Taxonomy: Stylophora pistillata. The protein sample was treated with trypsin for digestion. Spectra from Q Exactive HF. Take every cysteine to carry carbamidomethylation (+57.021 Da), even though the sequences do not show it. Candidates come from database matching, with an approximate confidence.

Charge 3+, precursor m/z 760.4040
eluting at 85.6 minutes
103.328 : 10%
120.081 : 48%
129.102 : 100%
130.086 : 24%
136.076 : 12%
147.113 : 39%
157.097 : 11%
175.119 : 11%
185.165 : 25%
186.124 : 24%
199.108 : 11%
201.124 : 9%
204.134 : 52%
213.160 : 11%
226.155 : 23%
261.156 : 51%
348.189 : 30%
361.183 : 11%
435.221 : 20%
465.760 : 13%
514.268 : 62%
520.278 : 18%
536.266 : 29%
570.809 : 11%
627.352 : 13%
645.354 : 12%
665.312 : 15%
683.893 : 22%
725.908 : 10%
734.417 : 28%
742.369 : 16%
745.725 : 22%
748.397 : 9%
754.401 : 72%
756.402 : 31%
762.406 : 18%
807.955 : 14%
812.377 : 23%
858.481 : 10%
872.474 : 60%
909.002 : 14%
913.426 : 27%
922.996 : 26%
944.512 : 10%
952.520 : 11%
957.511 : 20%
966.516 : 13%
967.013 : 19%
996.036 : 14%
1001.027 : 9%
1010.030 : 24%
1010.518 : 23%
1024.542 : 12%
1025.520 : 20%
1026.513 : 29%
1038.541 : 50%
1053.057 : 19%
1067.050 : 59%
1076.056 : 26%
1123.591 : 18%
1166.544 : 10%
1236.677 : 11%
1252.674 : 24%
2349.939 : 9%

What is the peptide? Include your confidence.
VLTGRNDRDLILTFETSSGGK (high)

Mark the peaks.
129.102: y1-H2O; 754.401: precursor-H2O+++; 514.268: b9++; 872.474: b15++; 1067.050: b20++; 204.134: y2; 261.156: y3; 1038.541: b19++; 120.081: Imm-F; 147.113: y1; 756.402: b7; 348.189: y4; 1026.513: y10; 536.266: y6; 734.417: b13++; 913.426: y9; 922.996: b16++; 185.165: a2; 1010.030: b18++; 186.124: y2-H2O; 1252.674: y12; 130.086: y1-NH3; 812.377: y8; 683.893: b12++; 957.511: b17-H2O++; 1025.520: y19-NH3++; 435.221: y5; 967.013: b17++ isotope; 1123.591: b10-NH3; 762.406: y14++; 665.312: y7; 807.955: b14++; 966.516: b17++; 627.352: b11++; 570.809: b10++; 213.160: b2; 1236.677: b11-NH3; 725.908: b13-NH3++; 1001.027: b18-H2O++

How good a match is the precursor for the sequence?
We calculate m/z 760.4045, so the error is -0.7 ppm.

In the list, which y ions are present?
y1, y2, y3, y4, y5, y6, y7, y8, y9, y10, y12 and y14.

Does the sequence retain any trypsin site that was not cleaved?
missed=2; after R5 and R8.

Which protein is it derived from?
Matrilin-3 (MATN3, A0A2B4SV97), residues 187 to 207.